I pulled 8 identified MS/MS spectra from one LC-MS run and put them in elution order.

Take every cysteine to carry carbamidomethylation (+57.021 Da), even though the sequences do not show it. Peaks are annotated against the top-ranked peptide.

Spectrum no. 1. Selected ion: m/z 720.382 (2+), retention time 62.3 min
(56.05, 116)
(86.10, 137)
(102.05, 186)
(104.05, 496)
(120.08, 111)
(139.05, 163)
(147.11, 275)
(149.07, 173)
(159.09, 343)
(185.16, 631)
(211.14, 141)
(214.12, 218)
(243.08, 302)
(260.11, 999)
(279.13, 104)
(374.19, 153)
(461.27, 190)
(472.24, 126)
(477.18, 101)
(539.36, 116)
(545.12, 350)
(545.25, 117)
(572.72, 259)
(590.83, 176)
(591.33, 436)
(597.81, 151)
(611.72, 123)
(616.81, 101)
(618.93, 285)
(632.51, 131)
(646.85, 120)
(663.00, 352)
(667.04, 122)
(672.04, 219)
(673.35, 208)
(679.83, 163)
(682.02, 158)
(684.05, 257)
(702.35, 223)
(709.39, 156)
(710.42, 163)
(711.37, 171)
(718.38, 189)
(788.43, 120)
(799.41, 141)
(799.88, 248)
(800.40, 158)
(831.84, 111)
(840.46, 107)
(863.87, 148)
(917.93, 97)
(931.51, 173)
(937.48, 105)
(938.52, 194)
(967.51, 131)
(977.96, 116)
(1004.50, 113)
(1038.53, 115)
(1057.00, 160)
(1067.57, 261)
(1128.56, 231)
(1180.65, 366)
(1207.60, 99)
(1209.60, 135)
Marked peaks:
m/z 86.10: imm L/I
m/z 104.05: imm M
m/z 243.08: b2-NH3
m/z 260.11: b2
m/z 590.83: y10 2+
m/z 710.42: y6
m/z 711.37: precursor-H2O 2+
m/z 938.52: y8
m/z 1067.57: y9
m/z 1180.65: y10
Rank 1: MQLEVELHALEK 90%
Chemical formula: C63H106N16O20S | Protein match: Chaperone protein (L484_004713, W9RSC3) | Order not shown by the fragments: M1-Q2, V5-E6, L7-K12

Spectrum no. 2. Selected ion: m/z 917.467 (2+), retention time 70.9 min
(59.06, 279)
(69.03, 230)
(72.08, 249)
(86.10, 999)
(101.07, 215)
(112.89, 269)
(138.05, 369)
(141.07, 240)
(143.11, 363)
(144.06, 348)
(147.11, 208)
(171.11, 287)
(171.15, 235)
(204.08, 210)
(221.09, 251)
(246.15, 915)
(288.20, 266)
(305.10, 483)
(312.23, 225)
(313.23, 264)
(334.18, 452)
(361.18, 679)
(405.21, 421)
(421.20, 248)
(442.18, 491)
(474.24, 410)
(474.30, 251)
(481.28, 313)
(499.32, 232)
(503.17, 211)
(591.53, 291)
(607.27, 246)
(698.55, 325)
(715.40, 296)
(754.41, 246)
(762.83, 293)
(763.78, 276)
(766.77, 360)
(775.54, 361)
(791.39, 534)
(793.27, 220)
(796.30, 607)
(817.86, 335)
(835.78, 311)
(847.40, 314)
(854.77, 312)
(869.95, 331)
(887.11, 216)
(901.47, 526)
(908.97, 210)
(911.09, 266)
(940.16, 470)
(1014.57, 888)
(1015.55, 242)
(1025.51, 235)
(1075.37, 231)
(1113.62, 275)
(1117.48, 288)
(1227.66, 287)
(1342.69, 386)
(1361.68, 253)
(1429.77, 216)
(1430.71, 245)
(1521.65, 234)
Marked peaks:
m/z 72.08: imm V
m/z 86.10: imm L/I
m/z 101.07: imm Q
m/z 221.09: b2
m/z 246.15: y2
m/z 334.18: b3
m/z 361.18: y3
m/z 405.21: b4
m/z 474.24: b5-H2O
m/z 607.27: b6
m/z 715.40: y6
m/z 901.47: y8
m/z 908.97: precursor-NH3 2+
m/z 1014.57: y9
m/z 1113.62: y10
m/z 1227.66: y11
m/z 1342.69: y12
Rank 1: YGLASDNVIDAQLIDAR 99%
Chemical formula: C79H128N22O28 | Protein match: DA protein (A0A6C0TJ96) | Order not shown by the fragments: Y1-G2, D10-A11, Q12-I14, A16-R17

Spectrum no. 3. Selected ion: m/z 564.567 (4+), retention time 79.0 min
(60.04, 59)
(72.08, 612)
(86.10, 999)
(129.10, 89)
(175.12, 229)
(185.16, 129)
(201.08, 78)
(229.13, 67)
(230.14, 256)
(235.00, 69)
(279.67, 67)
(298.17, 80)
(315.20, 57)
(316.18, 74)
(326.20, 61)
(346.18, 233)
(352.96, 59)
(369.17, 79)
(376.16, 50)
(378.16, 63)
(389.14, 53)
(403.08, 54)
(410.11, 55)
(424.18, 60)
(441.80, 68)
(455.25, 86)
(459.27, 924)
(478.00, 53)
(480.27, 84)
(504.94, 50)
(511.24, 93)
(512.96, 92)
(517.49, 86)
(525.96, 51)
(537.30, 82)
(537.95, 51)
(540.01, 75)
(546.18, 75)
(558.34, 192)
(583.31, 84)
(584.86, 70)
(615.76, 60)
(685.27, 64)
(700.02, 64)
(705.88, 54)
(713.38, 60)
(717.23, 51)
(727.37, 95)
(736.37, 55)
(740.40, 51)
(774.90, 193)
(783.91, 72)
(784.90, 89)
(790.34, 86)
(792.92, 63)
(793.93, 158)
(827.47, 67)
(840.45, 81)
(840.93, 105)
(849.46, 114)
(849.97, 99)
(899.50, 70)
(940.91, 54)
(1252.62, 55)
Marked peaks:
m/z 60.04: imm S
m/z 72.08: imm V
m/z 86.10: imm L/I
m/z 175.12: y1
m/z 230.14: y4 2+
m/z 279.67: y5 2+
m/z 346.18: y3
m/z 459.27: y4
m/z 558.34: y5
m/z 584.86: y11 2+
m/z 705.88: b12 2+
m/z 740.40: b13-H2O 2+
m/z 783.91: b14-H2O 2+
m/z 792.92: b14 2+
m/z 827.47: y8-H2O
m/z 840.45: b15-H2O 2+
m/z 840.93: b15-NH3 2+
m/z 849.46: b15 2+
Rank 1: EKICEAIDKIPLSSLVIGNR 90%
Chemical formula: C98H171N27O31S | Order not shown by the fragments: E1-K9, I10-L12, G18-N19

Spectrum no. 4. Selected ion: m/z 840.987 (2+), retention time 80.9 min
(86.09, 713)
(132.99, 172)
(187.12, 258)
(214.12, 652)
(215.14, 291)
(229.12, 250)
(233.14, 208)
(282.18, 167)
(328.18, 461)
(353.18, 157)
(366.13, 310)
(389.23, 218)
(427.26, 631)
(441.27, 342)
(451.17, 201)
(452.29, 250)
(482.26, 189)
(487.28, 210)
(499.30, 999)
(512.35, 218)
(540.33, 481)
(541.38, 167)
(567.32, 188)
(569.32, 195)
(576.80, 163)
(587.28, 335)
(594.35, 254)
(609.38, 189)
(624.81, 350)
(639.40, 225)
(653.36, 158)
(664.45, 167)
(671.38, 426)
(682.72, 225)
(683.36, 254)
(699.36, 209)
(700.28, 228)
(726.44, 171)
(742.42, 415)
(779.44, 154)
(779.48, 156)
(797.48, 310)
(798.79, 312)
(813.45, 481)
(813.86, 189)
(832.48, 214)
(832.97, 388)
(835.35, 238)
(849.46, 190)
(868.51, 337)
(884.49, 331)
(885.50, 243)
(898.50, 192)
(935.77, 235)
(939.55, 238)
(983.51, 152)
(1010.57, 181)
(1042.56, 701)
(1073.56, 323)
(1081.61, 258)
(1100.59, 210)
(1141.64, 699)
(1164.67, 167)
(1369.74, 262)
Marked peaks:
m/z 86.09: imm L/I
m/z 229.12: DI internal
m/z 328.18: LVD internal
m/z 427.26: b4
m/z 441.27: LVDI internal
m/z 499.30: y5
m/z 540.33: b5
m/z 639.40: b6
m/z 671.38: y7
m/z 726.44: b7
m/z 742.42: y8
m/z 797.48: b8
m/z 813.45: y9
m/z 832.48: precursor-NH3 2+
m/z 868.51: b9
m/z 884.49: y10
m/z 939.55: b10
m/z 1010.57: b11
m/z 1042.56: y12
m/z 1081.61: b12
m/z 1141.64: y13
m/z 1164.67: b13-H2O
m/z 1369.74: y15
Rank 1: VLVDIVSAAAAATPGLGR 99%
Chemical formula: C74H129N21O23 | Protein match: dynamin GTPase (L484_012638, W9SHM5) | Order not shown by the fragments: V1-V3, P14-R18

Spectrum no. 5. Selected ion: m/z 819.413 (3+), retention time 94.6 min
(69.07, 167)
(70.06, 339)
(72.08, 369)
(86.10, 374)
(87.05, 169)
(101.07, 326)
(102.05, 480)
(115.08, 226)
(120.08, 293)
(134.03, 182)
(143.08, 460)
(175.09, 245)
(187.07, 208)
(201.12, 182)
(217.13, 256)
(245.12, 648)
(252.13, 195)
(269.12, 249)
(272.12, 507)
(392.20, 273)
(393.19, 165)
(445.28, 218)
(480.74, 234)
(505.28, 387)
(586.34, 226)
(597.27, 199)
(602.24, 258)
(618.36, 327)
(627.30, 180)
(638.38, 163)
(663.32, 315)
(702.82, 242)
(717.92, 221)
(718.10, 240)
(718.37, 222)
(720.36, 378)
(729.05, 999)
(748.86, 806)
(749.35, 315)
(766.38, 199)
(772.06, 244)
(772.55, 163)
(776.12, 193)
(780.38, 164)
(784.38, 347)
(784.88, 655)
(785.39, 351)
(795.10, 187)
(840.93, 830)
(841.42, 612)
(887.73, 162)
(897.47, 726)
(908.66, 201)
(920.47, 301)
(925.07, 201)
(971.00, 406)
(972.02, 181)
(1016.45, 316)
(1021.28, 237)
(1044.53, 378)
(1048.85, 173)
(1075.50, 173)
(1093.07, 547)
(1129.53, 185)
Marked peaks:
m/z 70.06: imm P
m/z 72.08: imm V
m/z 86.10: imm L/I
m/z 102.05: imm E
m/z 115.08: a2
m/z 120.08: imm F
m/z 143.08: b2
m/z 269.12: GPN internal
m/z 272.12: b3
m/z 392.20: PFF internal
m/z 663.32: b6
m/z 720.36: y12 2+
m/z 729.05: y19 3+
m/z 748.86: y13 2+
m/z 772.06: y20 3+
m/z 784.38: y14 2+
m/z 784.88: y14 2+ 13C
m/z 840.93: y15 2+
m/z 897.47: y16 2+
m/z 971.00: y17 2+
m/z 1016.45: y8
m/z 1044.53: y18 2+
m/z 1093.07: y19 2+
m/z 1129.53: y9
Rank 1: AAEPFFLLAGPNVIESEDHIMR 99%
Chemical formula: C111H170N28O33S | Order not shown by the fragments: P11-V13, E15-R22

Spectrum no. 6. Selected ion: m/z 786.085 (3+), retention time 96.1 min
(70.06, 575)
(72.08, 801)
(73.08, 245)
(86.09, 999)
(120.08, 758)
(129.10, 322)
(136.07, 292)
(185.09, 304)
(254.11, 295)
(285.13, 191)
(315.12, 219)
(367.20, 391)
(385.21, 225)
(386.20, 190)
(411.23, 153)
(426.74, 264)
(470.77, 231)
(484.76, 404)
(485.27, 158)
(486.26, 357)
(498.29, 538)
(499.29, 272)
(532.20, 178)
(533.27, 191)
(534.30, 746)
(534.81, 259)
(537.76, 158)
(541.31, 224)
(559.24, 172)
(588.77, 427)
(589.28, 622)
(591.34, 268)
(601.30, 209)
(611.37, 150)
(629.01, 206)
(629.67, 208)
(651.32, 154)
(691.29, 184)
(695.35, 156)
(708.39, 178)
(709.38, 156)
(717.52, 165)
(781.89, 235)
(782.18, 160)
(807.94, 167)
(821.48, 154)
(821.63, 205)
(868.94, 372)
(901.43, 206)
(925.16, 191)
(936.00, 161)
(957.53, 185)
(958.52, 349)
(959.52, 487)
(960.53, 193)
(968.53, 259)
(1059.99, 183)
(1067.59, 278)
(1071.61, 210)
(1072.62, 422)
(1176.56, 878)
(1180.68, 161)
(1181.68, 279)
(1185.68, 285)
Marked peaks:
m/z 70.06: imm P
m/z 72.08: imm V
m/z 86.09: imm L/I
m/z 120.08: imm F
m/z 129.10: y1-H2O
m/z 411.23: b8 2+
m/z 484.76: b9 2+
m/z 486.26: y4
m/z 534.30: b10 2+
m/z 588.77: y10 2+
m/z 589.28: y10 2+ 13C
m/z 601.30: y5
m/z 691.29: PDSYID internal
m/z 708.39: b7
m/z 821.48: b8
m/z 936.00: b17 2+
m/z 968.53: b9
m/z 1067.59: b10
m/z 1176.56: y10
m/z 1180.68: b11
Rank 1: FHGLPGVIFVLPDSYIDPQNK 90%
Chemical formula: C112H166N26O30 | Protein match: MORF/ORRM1/DAG-like MORF domain-containing protein (L484_003751, W9ST80) | Order not shown by the fragments: F1-V7, P12-I16, P18-K21

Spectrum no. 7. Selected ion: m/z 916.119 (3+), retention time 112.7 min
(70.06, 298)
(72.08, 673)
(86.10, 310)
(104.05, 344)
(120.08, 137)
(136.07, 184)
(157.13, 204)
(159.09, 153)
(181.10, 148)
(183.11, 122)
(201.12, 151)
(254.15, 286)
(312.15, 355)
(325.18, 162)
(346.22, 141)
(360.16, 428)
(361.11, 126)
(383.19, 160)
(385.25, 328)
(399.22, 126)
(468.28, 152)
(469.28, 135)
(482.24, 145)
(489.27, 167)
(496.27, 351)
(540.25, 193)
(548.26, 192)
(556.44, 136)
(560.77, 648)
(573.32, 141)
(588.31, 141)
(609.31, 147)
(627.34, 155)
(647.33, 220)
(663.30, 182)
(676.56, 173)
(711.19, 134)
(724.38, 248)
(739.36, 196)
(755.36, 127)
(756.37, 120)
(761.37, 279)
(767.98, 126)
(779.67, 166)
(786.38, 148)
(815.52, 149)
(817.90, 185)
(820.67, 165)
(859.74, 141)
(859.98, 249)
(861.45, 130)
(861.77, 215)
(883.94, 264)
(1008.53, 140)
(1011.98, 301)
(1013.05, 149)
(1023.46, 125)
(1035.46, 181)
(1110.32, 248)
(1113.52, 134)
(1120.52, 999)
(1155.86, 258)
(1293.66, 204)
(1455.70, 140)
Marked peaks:
m/z 70.06: imm P
m/z 72.08: imm V
m/z 86.10: imm L/I
m/z 104.05: imm M
m/z 120.08: imm F
m/z 157.13: a2
m/z 312.15: PDV internal
m/z 385.25: y3
m/z 468.28: a5
m/z 482.24: PMPGV internal
m/z 496.27: b5
m/z 540.25: PDVPM internal
m/z 560.77: y10 2+
m/z 573.32: y5
m/z 724.38: b7
m/z 761.37: y7
m/z 1011.98: y20 2+
m/z 1023.46: y9
m/z 1120.52: y10
m/z 1293.66: b14
Rank 1: ALPDVPMPGVAGGMFSVPFDMGGMPLR 90%
Chemical formula: C123H192N30O33S4 | Protein match: Polyadenylate-binding protein (L484_027495, W9RY32) | Order not shown by the fragments: A1-V5, P6-M7, P8-M14, F15-V17, F19-D20, M21-G22, G23-M24, P25-R27

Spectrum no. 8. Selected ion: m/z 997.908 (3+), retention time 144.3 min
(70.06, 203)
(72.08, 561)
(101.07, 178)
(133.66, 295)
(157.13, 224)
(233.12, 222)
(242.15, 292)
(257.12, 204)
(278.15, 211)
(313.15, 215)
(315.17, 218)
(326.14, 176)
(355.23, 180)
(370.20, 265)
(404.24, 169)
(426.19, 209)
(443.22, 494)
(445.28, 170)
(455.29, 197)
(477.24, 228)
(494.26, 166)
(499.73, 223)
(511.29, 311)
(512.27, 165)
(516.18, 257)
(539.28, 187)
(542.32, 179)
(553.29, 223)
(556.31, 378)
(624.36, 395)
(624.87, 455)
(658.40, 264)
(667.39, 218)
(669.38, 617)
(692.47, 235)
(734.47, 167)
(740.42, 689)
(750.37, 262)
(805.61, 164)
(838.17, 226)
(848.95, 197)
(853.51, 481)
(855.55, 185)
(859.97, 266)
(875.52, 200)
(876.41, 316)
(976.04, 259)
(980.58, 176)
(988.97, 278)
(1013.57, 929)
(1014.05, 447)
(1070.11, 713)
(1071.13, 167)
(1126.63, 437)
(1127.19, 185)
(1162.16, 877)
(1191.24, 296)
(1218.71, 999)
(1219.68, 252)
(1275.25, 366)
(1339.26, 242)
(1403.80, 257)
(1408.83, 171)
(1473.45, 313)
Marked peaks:
m/z 70.06: imm P
m/z 72.08: imm V
m/z 242.15: QL internal
m/z 257.12: GAQ internal
m/z 315.17: b4
m/z 355.23: QLL internal
m/z 370.20: GAQL internal
m/z 443.22: b5
m/z 539.28: b6-NH3
m/z 556.31: b6
m/z 669.38: b7
m/z 740.42: b8
m/z 750.37: y7
m/z 853.51: b9
m/z 1013.57: y19 2+
m/z 1070.11: y20 2+
m/z 1126.63: y21 2+
m/z 1162.16: y22 2+
m/z 1218.71: y23 2+
m/z 1275.25: y24 2+
m/z 1339.26: y25 2+
Rank 1: VSGAQLLAILPLALVHTLGNLFTNMSLGK 90%
Chemical formula: C137H231N35O37S | Protein match: Phosphoenolpyruvate/phosphate translocator 1 (L484_003466, W9QZB8) | Order not shown by the fragments: V1-A4, P11-F22, T23-K29

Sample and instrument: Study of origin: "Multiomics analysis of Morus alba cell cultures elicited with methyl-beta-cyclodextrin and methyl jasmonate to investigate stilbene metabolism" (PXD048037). Organism of origin: Morus alba. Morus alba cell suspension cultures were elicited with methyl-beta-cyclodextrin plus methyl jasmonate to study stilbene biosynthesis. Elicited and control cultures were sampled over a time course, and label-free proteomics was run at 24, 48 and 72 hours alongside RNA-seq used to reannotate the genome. Lyophilized cells washed, phenol protein extraction, methanol/ammonium acetate precipitation, trypsin digestion, C18 cleanup; Agilent 1290 UHPLC with AdvanceBio Peptide mapping column, 3-40% ACN gradient, 6550 iFunnel Q-TOF, Auto MS/MS top 20, label-free. Sample conditions: material: suspension culture cells; extract: total protein, phenol extraction, tryptic digest; time: 24 h. Digest: trypsin. Fragmentation by CID; spectra measured on 6550 iFunnel Q-TOF LC/MS.